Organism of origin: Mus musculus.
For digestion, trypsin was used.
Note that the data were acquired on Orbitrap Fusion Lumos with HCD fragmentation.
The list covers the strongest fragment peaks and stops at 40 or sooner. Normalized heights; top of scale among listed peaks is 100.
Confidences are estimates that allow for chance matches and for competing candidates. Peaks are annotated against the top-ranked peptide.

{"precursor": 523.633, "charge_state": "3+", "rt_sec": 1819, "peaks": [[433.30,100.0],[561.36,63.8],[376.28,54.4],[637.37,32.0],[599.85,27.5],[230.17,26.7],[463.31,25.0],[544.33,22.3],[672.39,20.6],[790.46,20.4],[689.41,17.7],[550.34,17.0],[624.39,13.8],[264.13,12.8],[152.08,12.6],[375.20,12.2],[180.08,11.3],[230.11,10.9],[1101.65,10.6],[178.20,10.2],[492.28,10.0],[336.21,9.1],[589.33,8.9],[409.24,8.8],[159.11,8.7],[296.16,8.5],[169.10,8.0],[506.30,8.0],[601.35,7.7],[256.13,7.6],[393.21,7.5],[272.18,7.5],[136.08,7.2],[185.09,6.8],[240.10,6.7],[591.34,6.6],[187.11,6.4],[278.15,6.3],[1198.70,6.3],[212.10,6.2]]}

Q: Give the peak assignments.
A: y1 376.28, y2 433.30, y3 561.36, y4 689.41, y5 790.46, y8 1101.65, y9 1198.70, y9^2+ 599.85, b2 187.11, y3-NH3 544.33, y4-NH3 672.39, y9-NH3^2+ 591.34, b2-H2O 169.10, b3-H2O 256.13, a2 159.11, internal SP 185.09, internal TQ-H2O 212.10, internal TQ 230.11, internal PPT-H2O 278.15, internal PPT 296.16, internal PPPT 393.21, internal PPTI 409.24, internal PPPTI 506.30, cleaved tag 230.17

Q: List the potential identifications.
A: VSSPPPTITQQGK(+229.16) (confidence 99%)

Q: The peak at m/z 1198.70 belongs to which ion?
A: The signal at m/z 1198.70 is annotated y9: the last 9 residues (PPTITQQGK), charge 1+.

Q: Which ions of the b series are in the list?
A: b2.